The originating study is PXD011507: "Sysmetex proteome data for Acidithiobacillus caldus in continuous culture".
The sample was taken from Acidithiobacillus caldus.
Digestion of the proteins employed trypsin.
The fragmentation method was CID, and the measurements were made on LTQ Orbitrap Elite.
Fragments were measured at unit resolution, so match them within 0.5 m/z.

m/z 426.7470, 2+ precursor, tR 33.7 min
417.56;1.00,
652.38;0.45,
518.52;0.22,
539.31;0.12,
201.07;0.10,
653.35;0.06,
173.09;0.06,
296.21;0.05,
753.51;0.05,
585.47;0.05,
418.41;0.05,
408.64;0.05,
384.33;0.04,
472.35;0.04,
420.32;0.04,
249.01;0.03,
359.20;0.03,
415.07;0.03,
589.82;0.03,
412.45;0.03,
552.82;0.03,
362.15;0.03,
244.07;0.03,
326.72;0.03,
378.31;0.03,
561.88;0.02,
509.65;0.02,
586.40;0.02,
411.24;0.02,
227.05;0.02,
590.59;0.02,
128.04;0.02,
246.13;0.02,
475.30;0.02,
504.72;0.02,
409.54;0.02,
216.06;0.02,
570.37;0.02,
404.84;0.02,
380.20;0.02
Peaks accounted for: y3 +TYK at 411.24; y5 +GA at 539.31; y6 +L at 652.38; y6^2 at 326.72; y7 +T at 753.51; b2 +VT at 201.07; b3-H2O at 296.21; a2 at 173.09; p-H2O^2 at 417.56; y6 13C at 653.35
Candidate: VTLGATYK (highly likely)
Formula: C39H65N9O12; Monoisotopic mass: 851.4753 Da; Mass error: +4.9 ppm; Precursor neutral mass: 851.479 Da